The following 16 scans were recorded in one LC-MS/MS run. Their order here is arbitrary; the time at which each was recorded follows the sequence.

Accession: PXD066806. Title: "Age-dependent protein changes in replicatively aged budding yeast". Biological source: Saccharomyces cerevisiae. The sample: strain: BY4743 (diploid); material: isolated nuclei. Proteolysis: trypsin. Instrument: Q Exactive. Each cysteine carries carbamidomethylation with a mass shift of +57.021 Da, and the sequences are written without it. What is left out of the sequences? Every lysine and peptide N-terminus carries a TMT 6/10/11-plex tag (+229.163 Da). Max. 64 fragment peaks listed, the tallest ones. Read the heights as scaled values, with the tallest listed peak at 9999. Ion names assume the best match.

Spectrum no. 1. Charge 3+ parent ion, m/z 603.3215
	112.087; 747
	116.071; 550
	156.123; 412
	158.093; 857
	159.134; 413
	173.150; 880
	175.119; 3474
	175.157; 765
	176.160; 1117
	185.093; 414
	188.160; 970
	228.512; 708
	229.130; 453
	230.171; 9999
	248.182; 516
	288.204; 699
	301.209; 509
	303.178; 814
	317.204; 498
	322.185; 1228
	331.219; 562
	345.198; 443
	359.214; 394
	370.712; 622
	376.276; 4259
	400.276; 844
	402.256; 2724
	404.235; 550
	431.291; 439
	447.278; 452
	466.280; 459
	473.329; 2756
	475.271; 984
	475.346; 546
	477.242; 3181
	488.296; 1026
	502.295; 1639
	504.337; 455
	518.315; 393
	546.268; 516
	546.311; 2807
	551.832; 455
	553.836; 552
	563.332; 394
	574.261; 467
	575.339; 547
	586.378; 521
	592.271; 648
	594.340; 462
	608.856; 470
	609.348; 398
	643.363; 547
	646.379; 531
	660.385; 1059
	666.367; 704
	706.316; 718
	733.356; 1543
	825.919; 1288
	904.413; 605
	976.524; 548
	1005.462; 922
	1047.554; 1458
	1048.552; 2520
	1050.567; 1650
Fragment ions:
- y1, 175.119
- y5, 477.242
- y6, 592.271
- y7, 706.316
- y10, 1005.462
- b1, 331.219
- b3^2+, 402.256
- b5^2+, 502.295
- b6^2+, 551.832
- b7^2+, 608.856
- b8^2+, 666.367
- y1-NH3, 158.093
- y2-NH3, 229.130
- y6-H2O, 574.261
- imm(R-NH3), 112.087
- whole tag, 230.171
Candidates:
1. TKDAEVNN(+0.98)GSSAR - 98%
Recorded at 39.9 min

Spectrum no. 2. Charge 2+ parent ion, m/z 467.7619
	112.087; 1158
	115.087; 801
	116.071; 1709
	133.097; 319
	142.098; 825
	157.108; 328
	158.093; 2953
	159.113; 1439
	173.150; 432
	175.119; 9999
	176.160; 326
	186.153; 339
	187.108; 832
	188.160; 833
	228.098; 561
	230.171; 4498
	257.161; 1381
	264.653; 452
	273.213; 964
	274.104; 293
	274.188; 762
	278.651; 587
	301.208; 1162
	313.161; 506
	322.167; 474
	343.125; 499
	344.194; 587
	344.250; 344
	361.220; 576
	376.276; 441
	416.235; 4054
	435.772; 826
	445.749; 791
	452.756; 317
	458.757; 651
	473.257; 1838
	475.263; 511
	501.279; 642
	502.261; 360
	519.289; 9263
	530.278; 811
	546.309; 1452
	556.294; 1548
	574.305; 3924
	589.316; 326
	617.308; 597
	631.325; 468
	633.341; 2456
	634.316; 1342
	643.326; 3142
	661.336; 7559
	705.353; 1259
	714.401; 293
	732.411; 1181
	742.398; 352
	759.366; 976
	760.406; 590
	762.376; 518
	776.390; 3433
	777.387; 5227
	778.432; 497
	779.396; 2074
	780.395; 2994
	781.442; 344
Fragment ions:
- y1, 175.119
- y2, 274.188
- y3, 361.220
- y5, 519.289
- y6, 634.316
- b1, 301.208
- b2, 416.235
- b3, 473.257
- b4, 574.305
- b5, 661.336
- b6, 760.406
- y1-H2O, 157.108
- y1-NH3, 158.093
- y2-NH3, 257.161
- y3-NH3, 344.194
- y5-H2O, 501.279
- y5-NH3, 502.261
- b4-H2O, 556.294
- b5-H2O, 643.326
- b6-H2O, 742.398
- a1, 273.213
- a4, 546.309
- a5, 633.341
- a6, 732.411
- precursor-H2O^2+, 458.757
- int SV-CO, 159.113
- int SV, 187.108
- int DGT, 274.104
- imm(R-NH3), 112.087
- whole tag, 230.171
Candidates:
1. ADGTSVR - 99%
Recorded at 26.8 min

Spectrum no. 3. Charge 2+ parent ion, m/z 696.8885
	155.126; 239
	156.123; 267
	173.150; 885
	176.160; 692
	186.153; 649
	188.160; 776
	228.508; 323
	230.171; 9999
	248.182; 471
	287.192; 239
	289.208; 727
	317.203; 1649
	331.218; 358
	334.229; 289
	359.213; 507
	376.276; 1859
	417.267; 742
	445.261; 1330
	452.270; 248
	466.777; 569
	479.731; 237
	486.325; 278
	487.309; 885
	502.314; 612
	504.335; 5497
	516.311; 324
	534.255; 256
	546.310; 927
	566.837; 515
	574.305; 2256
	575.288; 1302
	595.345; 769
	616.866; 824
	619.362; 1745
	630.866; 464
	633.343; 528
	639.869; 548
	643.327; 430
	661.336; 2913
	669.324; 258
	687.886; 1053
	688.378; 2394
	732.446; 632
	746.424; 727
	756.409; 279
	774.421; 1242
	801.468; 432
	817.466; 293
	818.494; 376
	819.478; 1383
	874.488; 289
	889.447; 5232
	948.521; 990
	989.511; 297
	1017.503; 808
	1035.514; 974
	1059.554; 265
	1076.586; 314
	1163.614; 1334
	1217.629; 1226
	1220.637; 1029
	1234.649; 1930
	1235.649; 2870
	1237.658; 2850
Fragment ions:
- y1, 376.276
- y2, 504.335
- y3, 619.362
- y4, 732.446
- y5, 819.478
- y6, 948.521
- y7, 1076.586
- b1, 317.203
- b2, 445.261
- b3, 574.305
- b4, 661.336
- b5, 774.421
- b6, 889.447
- b7, 1017.503
- y2-H2O, 486.325
- y2-NH3, 487.309
- y5-H2O, 801.468
- y7-NH3, 1059.554
- b4-H2O, 643.327
- b5-H2O, 756.409
- a1, 289.208
- a2, 417.267
- a3, 546.310
- a4, 633.343
- a5, 746.424
- a7, 989.511
- precursor-H2O^2+, 687.886
- precursor-NH3^2+, 688.378
- whole tag, 230.171
Candidates:
1. SQESIN(+0.98)QK - 99%
Recorded at 48.8 min

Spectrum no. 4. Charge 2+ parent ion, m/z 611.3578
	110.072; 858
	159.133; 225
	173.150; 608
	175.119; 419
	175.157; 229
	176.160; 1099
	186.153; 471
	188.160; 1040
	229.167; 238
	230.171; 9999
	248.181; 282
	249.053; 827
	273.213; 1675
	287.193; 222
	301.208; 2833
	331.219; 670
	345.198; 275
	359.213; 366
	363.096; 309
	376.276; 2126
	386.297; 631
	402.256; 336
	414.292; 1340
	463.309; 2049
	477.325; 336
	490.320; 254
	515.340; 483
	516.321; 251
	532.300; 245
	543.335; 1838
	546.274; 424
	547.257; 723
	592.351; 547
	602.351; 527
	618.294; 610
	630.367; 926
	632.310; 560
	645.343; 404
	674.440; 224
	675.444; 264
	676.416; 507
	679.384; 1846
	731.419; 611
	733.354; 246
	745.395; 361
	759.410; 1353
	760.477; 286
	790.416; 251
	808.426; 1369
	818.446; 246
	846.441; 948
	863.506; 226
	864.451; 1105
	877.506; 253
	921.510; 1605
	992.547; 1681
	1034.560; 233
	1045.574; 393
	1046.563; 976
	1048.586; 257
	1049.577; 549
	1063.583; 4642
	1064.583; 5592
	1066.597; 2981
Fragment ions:
- y1, 376.276
- y2, 463.309
- y3, 592.351
- y4, 679.384
- y5, 808.426
- y6, 921.510
- b1, 301.208
- b2, 414.292
- b3, 543.335
- b4, 630.367
- b5, 759.410
- b6, 846.441
- y5-H2O, 790.416
- a1, 273.213
- a2, 386.297
- a3, 515.340
- a5, 731.419
- a6, 818.446
- precursor-H2O^2+, 602.351
- whole tag, 230.171
Candidates:
1. ALESESK - 99%
Recorded at 50.9 min

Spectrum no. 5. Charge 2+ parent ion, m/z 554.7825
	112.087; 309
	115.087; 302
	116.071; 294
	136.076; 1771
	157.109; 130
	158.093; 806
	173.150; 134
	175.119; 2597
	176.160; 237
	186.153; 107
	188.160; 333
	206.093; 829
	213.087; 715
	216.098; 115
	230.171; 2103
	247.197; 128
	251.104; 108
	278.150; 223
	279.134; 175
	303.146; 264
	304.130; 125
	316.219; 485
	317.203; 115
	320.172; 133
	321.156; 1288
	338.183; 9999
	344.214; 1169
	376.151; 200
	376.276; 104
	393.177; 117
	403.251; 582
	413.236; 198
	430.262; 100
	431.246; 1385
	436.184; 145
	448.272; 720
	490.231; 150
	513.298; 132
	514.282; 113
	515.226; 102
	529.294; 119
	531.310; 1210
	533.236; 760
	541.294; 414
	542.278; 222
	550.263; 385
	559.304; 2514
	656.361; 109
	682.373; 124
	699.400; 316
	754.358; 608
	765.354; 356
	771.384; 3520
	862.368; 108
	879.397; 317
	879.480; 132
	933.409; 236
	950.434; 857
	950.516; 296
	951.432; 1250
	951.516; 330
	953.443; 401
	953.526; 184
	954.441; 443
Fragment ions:
- y1, 175.119
- y2, 338.183
- y4, 550.263
- y6, 765.354
- b1, 344.214
- b2, 431.246
- b3, 559.304
- b4, 656.361
- b5, 771.384
- y1-H2O, 157.109
- y1-NH3, 158.093
- y2-H2O, 320.172
- y2-NH3, 321.156
- y3-NH3, 436.184
- y4-NH3, 533.236
- b2-H2O, 413.236
- b3-H2O, 541.294
- b3-NH3, 542.278
- b5-NH3, 754.358
- a1, 316.219
- a2, 403.251
- a3, 531.310
- int PD, 213.087
- int SQ, 216.098
- int PDY, 376.151
- imm(R-NH3), 112.087
- imm(Y), 136.076
- whole tag, 230.171
Candidates:
1. NSQPDYR - 99%
Recorded at 30.8 min

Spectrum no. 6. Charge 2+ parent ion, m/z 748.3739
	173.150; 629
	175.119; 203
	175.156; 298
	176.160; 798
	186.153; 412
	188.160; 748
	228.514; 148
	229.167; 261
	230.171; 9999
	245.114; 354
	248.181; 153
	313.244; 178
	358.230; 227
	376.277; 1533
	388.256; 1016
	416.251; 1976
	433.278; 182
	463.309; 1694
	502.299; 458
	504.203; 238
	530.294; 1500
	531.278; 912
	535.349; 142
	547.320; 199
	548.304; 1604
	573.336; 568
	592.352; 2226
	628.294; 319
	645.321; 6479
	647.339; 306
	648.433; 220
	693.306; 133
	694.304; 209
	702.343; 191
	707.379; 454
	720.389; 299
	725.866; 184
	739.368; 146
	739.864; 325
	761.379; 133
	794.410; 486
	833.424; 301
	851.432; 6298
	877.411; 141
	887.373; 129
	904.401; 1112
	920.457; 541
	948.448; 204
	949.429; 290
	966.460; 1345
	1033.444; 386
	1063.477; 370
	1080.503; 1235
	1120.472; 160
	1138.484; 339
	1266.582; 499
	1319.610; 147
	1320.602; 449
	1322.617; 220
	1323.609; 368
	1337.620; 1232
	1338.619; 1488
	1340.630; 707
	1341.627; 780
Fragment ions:
- y1, 376.277
- y2, 463.309
- y3, 592.352
- y4, 707.379
- y5, 794.410
- y6, 851.432
- y7, 966.460
- y8, 1080.503
- b1, 416.251
- b2, 530.294
- b3, 645.321
- b4, 702.343
- b6, 904.401
- b7, 1033.444
- b8, 1120.472
- y6-H2O, 833.424
- y7-H2O, 948.448
- y7-NH3, 949.429
- y8-NH3, 1063.477
- b3-NH3, 628.294
- b6-NH3, 887.373
- a1, 388.256
- a2, 502.299
- precursor-H2O^2+, 739.368
- precursor-NH3^2+, 739.864
- whole tag, 230.171
Candidates:
1. WNN(+0.98)GSDESK - 99%
Recorded at 62.8 min

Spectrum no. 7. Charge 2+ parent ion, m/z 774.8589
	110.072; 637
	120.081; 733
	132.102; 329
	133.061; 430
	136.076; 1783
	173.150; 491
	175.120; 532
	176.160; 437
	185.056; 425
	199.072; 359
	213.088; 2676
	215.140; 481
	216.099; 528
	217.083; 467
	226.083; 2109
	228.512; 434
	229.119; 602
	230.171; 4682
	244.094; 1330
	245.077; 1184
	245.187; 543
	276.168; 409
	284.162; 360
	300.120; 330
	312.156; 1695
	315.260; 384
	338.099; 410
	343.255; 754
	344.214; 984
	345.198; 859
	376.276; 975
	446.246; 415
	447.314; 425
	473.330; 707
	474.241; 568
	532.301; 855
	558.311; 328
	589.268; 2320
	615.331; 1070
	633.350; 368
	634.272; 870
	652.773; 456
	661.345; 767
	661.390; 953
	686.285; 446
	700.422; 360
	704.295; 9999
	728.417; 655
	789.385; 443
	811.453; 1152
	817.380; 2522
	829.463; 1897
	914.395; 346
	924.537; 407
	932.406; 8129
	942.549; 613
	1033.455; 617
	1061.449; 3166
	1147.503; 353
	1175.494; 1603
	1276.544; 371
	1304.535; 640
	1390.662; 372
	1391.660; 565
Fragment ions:
- y1, 132.102
- y2, 245.187
- b1, 345.198
- b2, 474.241
- b3, 589.268
- b4, 704.295
- b5, 817.380
- b6, 932.406
- b7, 1061.449
- b8, 1175.494
- b9, 1304.535
- b4-H2O, 686.285
- b6-H2O, 914.395
- a2, 446.246
- a5, 789.385
- a7, 1033.455
- a8, 1147.503
- a9, 1276.544
- int EN-CO, 216.099
- int ED-CO, 217.083
- int EN-H2O, 226.083
- int DL, 229.119
- int EN, 244.094
- int ED, 245.077
- whole tag, 230.171
Candidates:
1. DEDDLDENELL - 99%
Recorded at 106.8 min

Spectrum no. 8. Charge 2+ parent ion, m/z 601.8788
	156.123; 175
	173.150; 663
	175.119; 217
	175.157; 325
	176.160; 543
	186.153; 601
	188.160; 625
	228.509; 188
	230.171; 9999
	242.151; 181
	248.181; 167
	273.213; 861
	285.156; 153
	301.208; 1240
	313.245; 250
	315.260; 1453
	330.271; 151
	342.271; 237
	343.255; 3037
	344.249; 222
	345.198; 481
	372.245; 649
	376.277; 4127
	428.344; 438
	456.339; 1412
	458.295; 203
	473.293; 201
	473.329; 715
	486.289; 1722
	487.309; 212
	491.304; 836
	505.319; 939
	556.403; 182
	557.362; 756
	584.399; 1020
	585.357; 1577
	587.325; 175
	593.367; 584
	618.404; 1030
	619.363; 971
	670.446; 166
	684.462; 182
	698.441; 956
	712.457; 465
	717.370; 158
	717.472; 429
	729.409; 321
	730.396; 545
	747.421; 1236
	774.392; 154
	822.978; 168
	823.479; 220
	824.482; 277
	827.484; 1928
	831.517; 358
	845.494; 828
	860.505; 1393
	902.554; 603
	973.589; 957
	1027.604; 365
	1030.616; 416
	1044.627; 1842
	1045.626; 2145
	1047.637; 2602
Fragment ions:
- y1, 376.277
- y2, 505.319
- y3, 618.404
- y4, 717.472
- y5, 831.517
- y6, 902.554
- b1, 301.208
- b2, 372.245
- b3, 486.289
- b4, 585.357
- b5, 698.441
- b6, 827.484
- y2-H2O, 487.309
- a1, 273.213
- a2, 344.249
- a3, 458.295
- a4, 557.362
- a5, 670.446
- precursor-NH3^2+, 593.367
- int ANV, 285.156
- whole tag, 230.171
Candidates:
1. AANVIEK - 99%
Recorded at 61.9 min

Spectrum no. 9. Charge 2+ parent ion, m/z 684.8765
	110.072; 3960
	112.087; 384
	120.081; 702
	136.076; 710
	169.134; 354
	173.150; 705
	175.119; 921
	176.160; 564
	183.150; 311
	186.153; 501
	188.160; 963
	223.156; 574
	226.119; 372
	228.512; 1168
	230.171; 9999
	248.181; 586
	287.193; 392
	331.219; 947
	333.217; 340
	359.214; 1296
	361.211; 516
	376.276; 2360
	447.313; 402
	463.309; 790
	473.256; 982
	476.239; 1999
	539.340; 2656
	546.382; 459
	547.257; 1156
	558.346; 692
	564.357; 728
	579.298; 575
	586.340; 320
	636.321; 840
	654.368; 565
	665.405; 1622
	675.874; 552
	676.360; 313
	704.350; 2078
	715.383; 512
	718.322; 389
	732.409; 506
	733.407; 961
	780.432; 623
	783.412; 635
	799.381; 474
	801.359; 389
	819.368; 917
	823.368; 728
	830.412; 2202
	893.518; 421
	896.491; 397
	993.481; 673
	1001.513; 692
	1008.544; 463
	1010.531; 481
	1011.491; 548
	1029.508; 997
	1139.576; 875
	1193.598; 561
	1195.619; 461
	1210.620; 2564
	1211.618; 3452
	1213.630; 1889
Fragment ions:
- y1, 376.276
- y2, 539.340
- y3, 654.368
- y4, 783.412
- y5, 896.491
- y6, 1010.531
- b1, 359.214
- b2, 473.256
- b3, 586.340
- b4, 715.383
- b5, 830.412
- b6, 993.481
- a1, 331.219
- a3, 558.346
- precursor-H2O^2+, 675.874
- precursor-NH3^2+, 676.360
- imm(Y), 136.076
- whole tag, 230.171
Candidates:
1. ENIEDYK - 99%
Recorded at 71.4 min

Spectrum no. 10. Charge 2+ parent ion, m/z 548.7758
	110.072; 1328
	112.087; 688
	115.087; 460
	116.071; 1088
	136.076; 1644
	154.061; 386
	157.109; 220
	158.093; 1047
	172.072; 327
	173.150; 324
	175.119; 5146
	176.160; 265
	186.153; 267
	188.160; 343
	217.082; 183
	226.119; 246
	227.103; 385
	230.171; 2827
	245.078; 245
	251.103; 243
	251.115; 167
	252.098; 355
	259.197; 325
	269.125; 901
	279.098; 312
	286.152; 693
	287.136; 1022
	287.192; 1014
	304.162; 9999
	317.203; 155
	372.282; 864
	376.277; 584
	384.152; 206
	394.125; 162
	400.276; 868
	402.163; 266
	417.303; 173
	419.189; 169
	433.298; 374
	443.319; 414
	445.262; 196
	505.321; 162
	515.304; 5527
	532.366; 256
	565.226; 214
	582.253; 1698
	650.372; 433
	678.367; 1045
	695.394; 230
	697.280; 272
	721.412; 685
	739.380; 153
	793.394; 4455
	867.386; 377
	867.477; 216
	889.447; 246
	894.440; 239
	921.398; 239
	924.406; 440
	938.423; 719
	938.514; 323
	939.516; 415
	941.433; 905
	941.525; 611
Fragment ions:
- y1, 175.119
- y2, 304.162
- y3, 419.189
- y4, 582.253
- y5, 697.280
- b1, 287.192
- b2, 400.276
- b3, 515.304
- b4, 678.367
- b5, 793.394
- y1-H2O, 157.109
- y1-NH3, 158.093
- y2-H2O, 286.152
- y2-NH3, 287.136
- y3-NH3, 402.163
- y4-NH3, 565.226
- a1, 259.197
- a2, 372.282
- a4, 650.372
- int DE-CO, 217.082
- int DE, 245.078
- int DY-CO, 251.103
- int DY, 279.098
- int DYD, 394.125
- imm(R-NH3), 112.087
- imm(Y), 136.076
- whole tag, 230.171
Candidates:
1. GLDYDER - 99%
Recorded at 53.3 min

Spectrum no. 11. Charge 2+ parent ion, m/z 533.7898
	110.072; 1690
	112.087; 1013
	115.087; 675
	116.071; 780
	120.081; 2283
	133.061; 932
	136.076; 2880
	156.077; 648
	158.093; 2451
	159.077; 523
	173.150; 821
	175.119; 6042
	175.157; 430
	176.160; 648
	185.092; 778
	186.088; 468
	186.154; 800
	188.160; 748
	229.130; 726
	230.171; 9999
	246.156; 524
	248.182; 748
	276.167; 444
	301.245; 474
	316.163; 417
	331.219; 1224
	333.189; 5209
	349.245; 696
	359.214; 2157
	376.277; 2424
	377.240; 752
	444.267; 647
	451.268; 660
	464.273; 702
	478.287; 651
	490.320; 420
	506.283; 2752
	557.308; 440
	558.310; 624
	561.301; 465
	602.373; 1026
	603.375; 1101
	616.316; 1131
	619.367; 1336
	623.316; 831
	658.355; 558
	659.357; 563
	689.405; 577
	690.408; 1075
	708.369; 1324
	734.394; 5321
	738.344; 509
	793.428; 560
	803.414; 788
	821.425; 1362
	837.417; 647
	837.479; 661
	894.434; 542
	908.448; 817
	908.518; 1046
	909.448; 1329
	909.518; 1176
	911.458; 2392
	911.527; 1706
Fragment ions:
- y1, 175.119
- y2, 246.156
- y3, 333.189
- y5, 561.301
- y6, 708.369
- b1, 359.214
- b2, 506.283
- b3, 619.367
- b4, 734.394
- b5, 821.425
- y1-NH3, 158.093
- y2-NH3, 229.130
- y3-NH3, 316.163
- b5-H2O, 803.414
- a1, 331.219
- a2, 478.287
- a5, 793.428
- int SA, 159.077
- imm(R-NH3), 112.087
- imm(F), 120.081
- whole tag, 230.171
Candidates:
1. EFIDSAR - 99%
Recorded at 61.2 min

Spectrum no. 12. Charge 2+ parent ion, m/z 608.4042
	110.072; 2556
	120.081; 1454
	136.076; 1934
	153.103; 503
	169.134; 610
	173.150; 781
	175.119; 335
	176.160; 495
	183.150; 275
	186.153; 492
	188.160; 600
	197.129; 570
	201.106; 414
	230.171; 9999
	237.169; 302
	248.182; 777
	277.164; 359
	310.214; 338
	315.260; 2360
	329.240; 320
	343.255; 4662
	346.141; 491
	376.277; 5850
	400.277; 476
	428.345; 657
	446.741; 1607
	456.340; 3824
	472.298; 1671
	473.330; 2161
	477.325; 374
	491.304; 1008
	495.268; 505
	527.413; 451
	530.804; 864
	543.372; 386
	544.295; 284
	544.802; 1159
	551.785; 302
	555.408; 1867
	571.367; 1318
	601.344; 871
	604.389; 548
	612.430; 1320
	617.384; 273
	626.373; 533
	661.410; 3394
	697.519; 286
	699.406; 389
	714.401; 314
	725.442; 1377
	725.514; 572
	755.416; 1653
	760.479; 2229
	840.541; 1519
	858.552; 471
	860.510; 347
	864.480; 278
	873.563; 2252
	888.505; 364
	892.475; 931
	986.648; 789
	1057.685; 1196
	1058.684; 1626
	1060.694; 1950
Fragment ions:
- y1, 376.277
- y2, 491.304
- y3, 604.389
- y4, 661.410
- y5, 760.479
- y6, 873.563
- b1, 343.255
- b2, 456.340
- b3, 555.408
- b4, 612.430
- b5, 725.514
- b6, 840.541
- a1, 315.260
- a2, 428.345
- a3, 527.413
- a5, 697.519
- whole tag, 230.171
Candidates:
1. LLVGLDK - 99%
Recorded at 123.5 min

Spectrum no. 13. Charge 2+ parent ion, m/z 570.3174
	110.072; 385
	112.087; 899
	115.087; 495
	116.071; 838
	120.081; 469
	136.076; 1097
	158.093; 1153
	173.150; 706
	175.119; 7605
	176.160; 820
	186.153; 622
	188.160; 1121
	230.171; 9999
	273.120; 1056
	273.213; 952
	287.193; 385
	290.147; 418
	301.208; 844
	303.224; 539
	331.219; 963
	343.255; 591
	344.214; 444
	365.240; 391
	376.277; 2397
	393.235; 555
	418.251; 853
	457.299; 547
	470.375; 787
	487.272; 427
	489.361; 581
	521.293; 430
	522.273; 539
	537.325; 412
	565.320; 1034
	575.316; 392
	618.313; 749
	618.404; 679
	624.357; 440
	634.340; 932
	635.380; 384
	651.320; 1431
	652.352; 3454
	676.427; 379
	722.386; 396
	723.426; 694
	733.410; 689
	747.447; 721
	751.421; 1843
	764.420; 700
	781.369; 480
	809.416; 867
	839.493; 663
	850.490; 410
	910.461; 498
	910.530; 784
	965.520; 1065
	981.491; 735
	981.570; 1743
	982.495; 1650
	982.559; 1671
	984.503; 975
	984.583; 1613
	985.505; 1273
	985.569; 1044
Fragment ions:
- y1, 175.119
- y2, 290.147
- y5, 575.316
- y6, 722.386
- y7, 809.416
- b1, 331.219
- b2, 418.251
- b3, 565.320
- b4, 652.352
- b5, 751.421
- b6, 850.490
- b7, 965.520
- y1-NH3, 158.093
- y2-NH3, 273.120
- b4-H2O, 634.340
- b5-H2O, 733.410
- a1, 303.224
- a3, 537.325
- a4, 624.357
- a5, 723.426
- imm(R-NH3), 112.087
- imm(F), 120.081
- whole tag, 230.171
Candidates:
1. TSFSVVDR - 99%
Recorded at 66.3 min

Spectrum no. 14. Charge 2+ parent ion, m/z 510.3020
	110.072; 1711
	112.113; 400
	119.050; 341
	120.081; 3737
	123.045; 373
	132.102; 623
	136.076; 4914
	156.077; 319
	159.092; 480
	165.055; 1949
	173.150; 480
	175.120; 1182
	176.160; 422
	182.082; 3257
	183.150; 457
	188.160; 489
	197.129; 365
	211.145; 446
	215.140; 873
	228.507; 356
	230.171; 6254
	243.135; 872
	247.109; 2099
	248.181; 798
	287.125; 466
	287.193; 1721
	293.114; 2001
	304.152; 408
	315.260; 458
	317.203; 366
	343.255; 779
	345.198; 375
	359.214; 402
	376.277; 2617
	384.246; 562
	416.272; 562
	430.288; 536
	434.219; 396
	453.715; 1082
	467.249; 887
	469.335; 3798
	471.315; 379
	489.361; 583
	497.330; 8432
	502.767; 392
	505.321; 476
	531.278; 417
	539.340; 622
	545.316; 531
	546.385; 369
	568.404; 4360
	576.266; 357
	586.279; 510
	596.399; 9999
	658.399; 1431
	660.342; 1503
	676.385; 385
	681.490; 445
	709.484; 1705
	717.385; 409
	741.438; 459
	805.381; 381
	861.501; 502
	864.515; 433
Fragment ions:
- y1, 182.082
- b1, 287.193
- b2, 384.246
- b3, 497.330
- b4, 596.399
- b5, 709.484
- y2-H2O, 293.114
- a3, 469.335
- a4, 568.404
- a5, 681.490
- int PL-CO, 183.150
- int PL, 211.145
- int LE-CO, 215.140
- int LE, 243.135
- imm(Y), 136.076
- whole tag, 230.171
Candidates:
1. GPLVLEY - 98%
Recorded at 110.4 min

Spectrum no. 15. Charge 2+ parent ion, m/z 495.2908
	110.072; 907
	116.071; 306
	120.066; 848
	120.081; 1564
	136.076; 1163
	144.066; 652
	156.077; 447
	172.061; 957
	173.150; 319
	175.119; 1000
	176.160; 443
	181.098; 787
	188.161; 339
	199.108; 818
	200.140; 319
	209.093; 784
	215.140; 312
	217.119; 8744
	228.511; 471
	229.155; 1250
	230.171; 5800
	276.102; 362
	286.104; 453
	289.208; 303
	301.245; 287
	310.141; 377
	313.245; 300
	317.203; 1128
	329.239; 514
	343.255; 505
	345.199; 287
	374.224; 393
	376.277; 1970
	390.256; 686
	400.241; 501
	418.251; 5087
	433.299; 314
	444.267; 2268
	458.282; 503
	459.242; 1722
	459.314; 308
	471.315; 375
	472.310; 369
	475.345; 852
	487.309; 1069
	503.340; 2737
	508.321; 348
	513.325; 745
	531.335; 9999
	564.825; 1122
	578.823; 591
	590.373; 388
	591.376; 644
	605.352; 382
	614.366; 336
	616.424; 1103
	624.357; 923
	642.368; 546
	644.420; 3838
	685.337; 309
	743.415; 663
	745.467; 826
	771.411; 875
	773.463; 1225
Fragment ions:
- y1, 120.066
- y2, 217.119
- y4, 459.242
- b1, 317.203
- b2, 418.251
- b3, 531.335
- b4, 644.420
- b5, 773.463
- y2-H2O, 199.108
- b2-H2O, 400.241
- b3-H2O, 513.325
- a1, 289.208
- a2, 390.256
- a3, 503.340
- a4, 616.424
- a5, 745.467
- int TL, 215.140
- whole tag, 230.171
Candidates:
1. STLIEPT - 98%
Recorded at 75.1 min

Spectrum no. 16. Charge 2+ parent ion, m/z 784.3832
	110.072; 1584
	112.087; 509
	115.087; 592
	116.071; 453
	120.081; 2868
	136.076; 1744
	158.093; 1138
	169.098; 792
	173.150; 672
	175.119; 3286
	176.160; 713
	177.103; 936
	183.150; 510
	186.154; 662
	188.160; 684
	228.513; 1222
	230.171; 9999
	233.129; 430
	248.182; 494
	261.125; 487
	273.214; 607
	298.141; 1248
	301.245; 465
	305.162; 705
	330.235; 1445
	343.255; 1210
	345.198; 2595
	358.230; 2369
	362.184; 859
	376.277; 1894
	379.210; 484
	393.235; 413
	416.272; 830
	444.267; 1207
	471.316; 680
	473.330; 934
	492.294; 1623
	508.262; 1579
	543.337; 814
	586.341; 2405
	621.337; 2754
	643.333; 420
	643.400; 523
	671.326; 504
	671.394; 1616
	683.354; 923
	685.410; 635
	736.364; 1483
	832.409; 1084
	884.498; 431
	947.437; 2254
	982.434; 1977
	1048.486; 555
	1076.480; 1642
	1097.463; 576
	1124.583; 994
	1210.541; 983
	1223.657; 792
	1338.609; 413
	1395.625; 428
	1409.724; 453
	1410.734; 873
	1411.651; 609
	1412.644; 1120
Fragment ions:
- y1, 175.119
- y3, 379.210
- y4, 492.294
- y5, 621.337
- y6, 736.364
- y8, 982.434
- y9, 1097.463
- y10, 1210.541
- b1, 358.230
- b2, 471.316
- b3, 586.341
- b5, 832.409
- b6, 947.437
- b7, 1076.480
- y1-NH3, 158.093
- y2-NH3, 305.162
- y3-NH3, 362.184
- a1, 330.235
- a7, 1048.486
- imm(R-NH3), 112.087
- imm(F), 120.081
- whole tag, 230.171
Candidates:
1. QLDMDDEIGFR - 99%
Recorded at 114.4 min